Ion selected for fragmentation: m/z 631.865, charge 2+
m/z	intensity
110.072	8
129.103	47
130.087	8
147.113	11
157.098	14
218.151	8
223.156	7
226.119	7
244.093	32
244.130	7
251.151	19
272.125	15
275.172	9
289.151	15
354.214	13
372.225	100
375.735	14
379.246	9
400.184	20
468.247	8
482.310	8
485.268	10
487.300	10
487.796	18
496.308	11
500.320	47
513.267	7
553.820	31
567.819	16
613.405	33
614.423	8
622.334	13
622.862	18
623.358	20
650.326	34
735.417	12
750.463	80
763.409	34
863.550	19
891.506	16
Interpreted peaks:
- 147.113: y1 +K
- 218.151: y2 +A
- 275.172: y3 +G
- 372.225: y4 +P
- 500.320: y5 +K
- 613.405: y6 +I
- 750.463: y7 +H
- 375.735: y7++
- 863.550: y8 +I
- 496.308: y9++ +Q
- 553.820: y10++ +D
- 157.098: b2 +GV
- 272.125: b3 +D
- 400.184: b4 +Q
- 513.267: b5 +I
- 650.326: b6 +H
- 763.409: b7 +I
- 891.506: b8 +K
- 130.087: y1-NH3
- 354.214: y4-H2O
- 487.796: y9-NH3++
- 129.103: a2
- 244.130: a3
- 622.334: a6
- 735.417: a7
- 622.862: p-H2O++
- 623.358: p-NH3++
- 223.156: internal-IH-CO
- 226.119: internal-PGA
- 244.093: internal-DQ
- 251.151: internal-IH
- 379.246: internal-HIK
- 110.072: immonium H
Peptide call: GVDQIHIKPGAK - 0.99
Modifications: none | Molecular formula: C56H95N17O16 | Calculated mass: 1261.7143 Da | Explained intensity: 91% | Cleavages seen: 10 of 11 | Protein match: rRNA 2'-O-methyltransferase fibrillarin (FBL, P22087) | Residues: 151-162 | Neutral mass: 1261.715 Da

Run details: The sample analysed here came from Homo sapiens. Peptides were fragmented with HCD.